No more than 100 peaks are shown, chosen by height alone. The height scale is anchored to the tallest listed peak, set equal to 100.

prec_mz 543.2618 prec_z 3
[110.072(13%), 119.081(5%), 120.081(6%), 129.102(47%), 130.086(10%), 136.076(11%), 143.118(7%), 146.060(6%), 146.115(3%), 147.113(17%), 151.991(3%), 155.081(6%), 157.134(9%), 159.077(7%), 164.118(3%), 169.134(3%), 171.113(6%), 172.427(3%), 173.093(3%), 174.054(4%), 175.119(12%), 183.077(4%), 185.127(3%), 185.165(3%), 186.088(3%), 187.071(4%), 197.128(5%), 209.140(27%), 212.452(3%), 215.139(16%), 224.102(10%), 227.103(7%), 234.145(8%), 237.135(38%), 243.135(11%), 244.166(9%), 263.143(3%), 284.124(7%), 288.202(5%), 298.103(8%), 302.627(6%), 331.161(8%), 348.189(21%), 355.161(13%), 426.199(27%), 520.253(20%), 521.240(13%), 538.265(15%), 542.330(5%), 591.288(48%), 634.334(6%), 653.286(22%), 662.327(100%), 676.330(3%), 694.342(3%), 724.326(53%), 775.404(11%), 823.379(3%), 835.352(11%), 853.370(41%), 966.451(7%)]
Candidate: HVPEGAALEADW[Trp->Kynurenin]NSK
Assignment confidence: probable, 90%
Chemical formula: C70H106N20O25
Calculated mass: 1626.7638 Da
Error: -0.1 ppm
Explained intensity: 81%
Backbone bonds with an ion: 11 of 14
Protein's organism: Brachypodium distachyon
Neutral mass: 1626.764 Da
Stretches of unproven order: H1-V2, P3-G5
Marked peaks: immonium H (110.072); y1-H2O (129.102); y1-NH3 (130.086); y1 (147.113); int(AL-CO) (157.134); int(EG-CO) (159.077); int(VP-CO) (169.134); int(AL) (185.127); int(EG) (187.071); int(VP) (197.128); a2 (209.140); int(LE-CO) (215.139); int(PE) (227.103); y2 (234.145); b2 (237.135); int(LE) (243.135); int(PEG) (284.124); y3-NH3 (331.161); y3 (348.189); int(PEGA) (355.161); int(PEGAA) (426.199); b5 (520.253); y4-NH3 (521.240); y4 (538.265); b6 (591.288); a7 (634.334); y5 (653.286); b7 (662.327); y6 (724.326); b8 (775.404); y7-H2O (835.352); y7 (853.370); y8 (966.451)

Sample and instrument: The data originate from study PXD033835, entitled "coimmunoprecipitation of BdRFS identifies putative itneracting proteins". Source organism: Brachypodium distachyon. Recorded for this sample: material: leaf; health: healthy; extract: co-immunoprecipitation eluate, in-gel trypsin digest. Digestion was done with trypsin. Spectra were acquired on Q Exactive HF. The peak lists were processed by MaxQuant, which moves fragments of known charge to their 1+ m/z.